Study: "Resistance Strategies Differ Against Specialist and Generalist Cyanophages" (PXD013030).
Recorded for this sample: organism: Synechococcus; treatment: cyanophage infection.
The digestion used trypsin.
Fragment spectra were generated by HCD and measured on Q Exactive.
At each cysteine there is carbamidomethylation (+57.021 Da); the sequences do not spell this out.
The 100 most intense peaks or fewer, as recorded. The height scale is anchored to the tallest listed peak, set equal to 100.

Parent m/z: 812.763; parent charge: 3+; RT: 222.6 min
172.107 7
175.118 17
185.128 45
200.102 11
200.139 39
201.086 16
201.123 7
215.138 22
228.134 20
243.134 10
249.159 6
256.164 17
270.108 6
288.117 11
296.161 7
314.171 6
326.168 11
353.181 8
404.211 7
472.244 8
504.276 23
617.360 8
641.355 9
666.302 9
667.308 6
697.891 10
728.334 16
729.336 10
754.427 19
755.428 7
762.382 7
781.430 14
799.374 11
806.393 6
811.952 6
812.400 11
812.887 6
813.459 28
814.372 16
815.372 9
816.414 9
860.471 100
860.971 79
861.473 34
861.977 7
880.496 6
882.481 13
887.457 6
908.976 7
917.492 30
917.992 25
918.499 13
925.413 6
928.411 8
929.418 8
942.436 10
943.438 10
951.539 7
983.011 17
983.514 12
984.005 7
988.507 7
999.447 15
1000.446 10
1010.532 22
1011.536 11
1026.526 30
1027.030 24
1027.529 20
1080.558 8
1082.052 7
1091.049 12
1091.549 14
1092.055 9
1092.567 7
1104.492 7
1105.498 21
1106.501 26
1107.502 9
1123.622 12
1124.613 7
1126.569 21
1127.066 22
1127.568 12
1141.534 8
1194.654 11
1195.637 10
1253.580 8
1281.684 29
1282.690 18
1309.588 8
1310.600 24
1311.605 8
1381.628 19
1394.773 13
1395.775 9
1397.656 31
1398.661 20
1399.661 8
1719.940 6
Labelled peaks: 175.118 -> y1 +R; 504.276 -> y4 +SIE; 617.360 -> y5 +I; 754.427 -> y6 +H; 882.481 -> y7 +Q; 1010.532 -> y8 +Q; 1123.622 -> y9 +I; 1194.654 -> y10 +A; 1281.684 -> y11 +S; 641.355 -> y11^2; 1394.773 -> y12 +L; 697.891 -> y12^2; 1719.940 -> y15 +PDL; 860.471 -> y15^2; 917.492 -> y16^2 +N; 983.011 -> y17^2 +M; 1026.526 -> y18^2 +S; 1091.049 -> y19^2 +E; 1126.569 -> y20^2 +A; 185.128 -> b2 +AL; 256.164 -> b3 +A; 472.244 -> b5 +ES; 814.372 -> b8 +MNP; 908.976 -> y16-NH3^2; 1082.052 -> y19-H2O^2; 201.086 -> internal AE; 201.123 -> internal LS; 215.138 -> internal IE-CO; 243.134 -> internal IE; 270.108 -> internal AES-H2O; 288.117 -> internal AES; 296.161 -> internal LAE-H2O; 314.171 -> internal LAE; 326.168 -> internal PDL; 755.428 -> y6 13C; 815.372 -> b8 13C; 860.971 -> y15^2 13C; 861.473 -> y15^2 13C2; 861.977 -> y15^2 13C3; 917.992 -> y16^2 13C; 918.499 -> y16^2 13C2; 983.514 -> y17^2 13C; 1011.536 -> y8 13C; 1027.030 -> y18^2 13C; 1027.529 -> y18^2 13C2; 1091.549 -> y19^2 13C; 1092.055 -> y19^2 13C2; 1127.066 -> y20^2 13C; 1127.568 -> y20^2 13C2; 1282.690 -> y11 13C; 1395.775 -> y12 13C
Ranked matches:
- ALAESMNPDLLSAIQQHISIER (prob. 90%)
Modified residues: none; Molecular formula: C104H174N30O35S; Cleavages seen: 17 of 21; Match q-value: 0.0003; Precursor neutral mass: 2435.267 Da